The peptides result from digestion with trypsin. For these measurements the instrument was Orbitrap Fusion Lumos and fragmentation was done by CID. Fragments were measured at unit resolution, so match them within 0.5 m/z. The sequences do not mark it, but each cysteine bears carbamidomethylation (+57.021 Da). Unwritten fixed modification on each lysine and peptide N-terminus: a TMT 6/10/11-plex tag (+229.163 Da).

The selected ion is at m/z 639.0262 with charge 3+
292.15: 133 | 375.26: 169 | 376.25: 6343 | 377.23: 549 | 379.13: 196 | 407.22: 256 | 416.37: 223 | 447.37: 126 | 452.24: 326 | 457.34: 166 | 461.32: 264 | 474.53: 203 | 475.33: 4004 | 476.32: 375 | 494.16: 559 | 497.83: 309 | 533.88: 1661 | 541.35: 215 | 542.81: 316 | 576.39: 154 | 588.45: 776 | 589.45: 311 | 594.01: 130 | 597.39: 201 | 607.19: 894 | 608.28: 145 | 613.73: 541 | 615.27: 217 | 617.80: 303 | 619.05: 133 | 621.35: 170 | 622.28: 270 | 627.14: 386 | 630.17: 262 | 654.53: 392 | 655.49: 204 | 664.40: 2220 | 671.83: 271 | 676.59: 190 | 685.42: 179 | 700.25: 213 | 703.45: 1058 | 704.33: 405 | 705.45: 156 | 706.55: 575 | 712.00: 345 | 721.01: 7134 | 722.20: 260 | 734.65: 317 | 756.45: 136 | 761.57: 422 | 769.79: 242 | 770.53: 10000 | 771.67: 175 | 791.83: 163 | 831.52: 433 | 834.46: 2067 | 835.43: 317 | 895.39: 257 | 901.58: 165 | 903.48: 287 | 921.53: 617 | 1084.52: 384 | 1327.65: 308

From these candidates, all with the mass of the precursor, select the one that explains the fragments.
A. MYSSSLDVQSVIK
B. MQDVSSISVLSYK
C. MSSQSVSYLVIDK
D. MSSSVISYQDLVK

The answer is D, MSSSVISYQDLVK.

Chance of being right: 0.99
Fragment assignments:
ion	m/z
y1	376.25
y1 iso1	377.23
y5++	416.37
b7-H2O++	452.24
b7++	461.32
y2	475.33
y2 iso1	476.32
y6++	497.83
b8-H2O++	533.88
y7++	541.35
b8++	542.81
y3	588.45
y3 iso1	589.45
b9++	607.19
b4	622.28
b10++	664.40
y4	703.45
y4 iso1	704.33
b11-H2O++	712.00
b11++	721.01
y11++	734.65
b12++	770.53
y5	831.52
b6	834.46
b6 iso1	835.43
b7-H2O	903.48
b7	921.53
b8	1084.52
b10	1327.65